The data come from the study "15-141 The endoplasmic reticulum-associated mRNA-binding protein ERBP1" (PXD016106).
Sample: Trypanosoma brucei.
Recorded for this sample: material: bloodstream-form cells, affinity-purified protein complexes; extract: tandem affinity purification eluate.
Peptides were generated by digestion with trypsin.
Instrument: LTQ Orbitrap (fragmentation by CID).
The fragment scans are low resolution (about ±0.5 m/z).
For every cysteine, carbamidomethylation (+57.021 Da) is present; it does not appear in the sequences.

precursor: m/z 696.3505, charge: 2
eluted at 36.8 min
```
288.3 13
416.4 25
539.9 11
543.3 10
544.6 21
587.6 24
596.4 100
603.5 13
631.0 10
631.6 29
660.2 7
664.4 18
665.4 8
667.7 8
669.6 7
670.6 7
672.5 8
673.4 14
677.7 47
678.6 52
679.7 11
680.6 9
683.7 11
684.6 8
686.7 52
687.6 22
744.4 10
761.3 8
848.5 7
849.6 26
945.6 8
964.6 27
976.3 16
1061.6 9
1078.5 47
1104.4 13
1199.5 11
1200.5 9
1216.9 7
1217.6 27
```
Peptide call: SILNDM(+15.99)ASQQLR
Probability correct: 99%
Mass error: -0.7 ppm
Intensity explained: 60%
Cleavages seen: 9 of 11
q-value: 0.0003
Protein: Retrotransposon hot spot (RHS) protein, putative retrotransposon hot spot protein 4 (RHS4), putative (TB927.1.120, Q8IFI8)
Taxon: Trypanosoma brucei
Measured neutral mass: 1390.686 Da
Explained peaks:
* 288.3 = y(2)
* 416.4 = y(3)
* 544.6 = y(4)
* 631.6 = y(5)
* 849.6 = y(7)
* 964.6 = y(8)
* 1078.5 = y(9)
* 539.9 = y(9) 2+
* 596.4 = y(10) 2+
* 543.3 = b(5)
* 761.3 = b(7)
* 848.5 = b(8)
* 976.3 = b(9)
* 1104.4 = b(10)
* 1217.6 = b(11)
* 1061.6 = y(9)-NH3
* 587.6 = y(10)-H2O 2+
* 672.5 = b(6)-H2O
* 673.4 = b(6)-NH3
* 744.4 = b(7)-NH3
* 1199.5 = b(11)-H2O
* 1200.5 = b(11)-H2O isotope